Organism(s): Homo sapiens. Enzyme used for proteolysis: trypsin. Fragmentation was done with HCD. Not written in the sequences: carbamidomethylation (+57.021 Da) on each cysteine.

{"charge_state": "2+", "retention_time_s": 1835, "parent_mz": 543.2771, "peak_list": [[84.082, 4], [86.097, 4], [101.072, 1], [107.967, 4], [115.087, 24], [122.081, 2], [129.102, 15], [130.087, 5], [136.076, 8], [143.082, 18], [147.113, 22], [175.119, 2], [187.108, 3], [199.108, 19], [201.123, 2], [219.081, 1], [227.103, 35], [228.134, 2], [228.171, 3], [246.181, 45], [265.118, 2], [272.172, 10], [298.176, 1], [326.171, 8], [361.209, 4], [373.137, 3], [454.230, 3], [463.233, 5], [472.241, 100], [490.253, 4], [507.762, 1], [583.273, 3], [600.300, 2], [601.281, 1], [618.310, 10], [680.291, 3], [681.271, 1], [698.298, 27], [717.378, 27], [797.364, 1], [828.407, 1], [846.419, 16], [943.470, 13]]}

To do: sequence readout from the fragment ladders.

With a charge of 2+, the precursor at m/z 543.2771 amounts to 1084.540 Da as a neutral molecule.

The y series is read from the C-terminus and starts from water plus a proton (19.018):
y1 147.113: +128.095 = K
y2 246.181: +99.068 = V
y3 361.209: +115.028 = D
y4 490.253: +129.044 = E
y5 618.310: +128.057 = Q
y6 717.378: +99.068 = V
y7 846.419: +129.041 = E
y8 943.470: +97.051 = P
From the last y ion to the intact peptide (MH+): 142.08 = a mass that would fit A + A

What the steps support is <142.08>PEVQEDVK; they leave the rest open.

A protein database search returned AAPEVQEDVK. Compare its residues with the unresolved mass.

142.08 = AA (calculated 142.074)
Whole peptide: calculated 1084.540 Da, measured 1084.540.

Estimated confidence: 99%
Peaks accounted for: y1+ 147.11, y2+ 246.18, y3+ 361.21, y4+ 490.25, y5+ 618.31, y6+ 717.38, y7+ 846.42, y8+ 943.47, y8++ 472.24, y9++ 507.76, b2+ 143.08, y1-H2O+ 129.10, y1-NH3+ 130.09, y2-H2O+ 228.17, y5-H2O+ 600.30, y5-NH3+ 601.28, y7-H2O+ 828.41, y8-H2O++ 463.23, a2+ 115.09, internal PE-CO 199.11, internal PE 227.10, internal VQ 228.13, internal PEV 326.17, internal QED 373.14, internal PEVQ 454.23, internal PEVQE 583.27, internal PEVQED 698.30, imm K-NH3 84.08, imm Q 101.07